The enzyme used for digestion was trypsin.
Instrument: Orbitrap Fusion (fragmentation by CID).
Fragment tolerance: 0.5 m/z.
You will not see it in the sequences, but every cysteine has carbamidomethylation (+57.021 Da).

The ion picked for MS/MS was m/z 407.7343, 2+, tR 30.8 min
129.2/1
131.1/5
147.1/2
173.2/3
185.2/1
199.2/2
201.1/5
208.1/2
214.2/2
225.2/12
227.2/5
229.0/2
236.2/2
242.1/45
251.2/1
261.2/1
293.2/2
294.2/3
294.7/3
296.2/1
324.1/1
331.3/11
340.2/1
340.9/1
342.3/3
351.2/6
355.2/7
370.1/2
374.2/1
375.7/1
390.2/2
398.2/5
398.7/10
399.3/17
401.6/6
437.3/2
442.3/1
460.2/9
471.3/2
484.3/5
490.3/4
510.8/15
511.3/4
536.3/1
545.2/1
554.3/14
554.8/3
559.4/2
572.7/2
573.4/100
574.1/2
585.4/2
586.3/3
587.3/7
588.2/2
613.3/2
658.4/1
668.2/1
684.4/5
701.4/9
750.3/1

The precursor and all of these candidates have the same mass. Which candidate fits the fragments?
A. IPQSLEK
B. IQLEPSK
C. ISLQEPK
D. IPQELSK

B
Count the b and y ions that match: 4 for A, 10 for B, 7 for C and 4 for D.

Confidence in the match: probable, 95%
Peak annotations:
- 147.1: y1
- 225.2: b2-NH3
- 242.1: b2
- 331.3: y3
- 351.2: y6++
- 355.2: b3
- 398.7: prec-H2O++
- 460.2: y4
- 484.3: b4
- 573.4: y5
- 684.4: y6-NH3
- 701.4: y6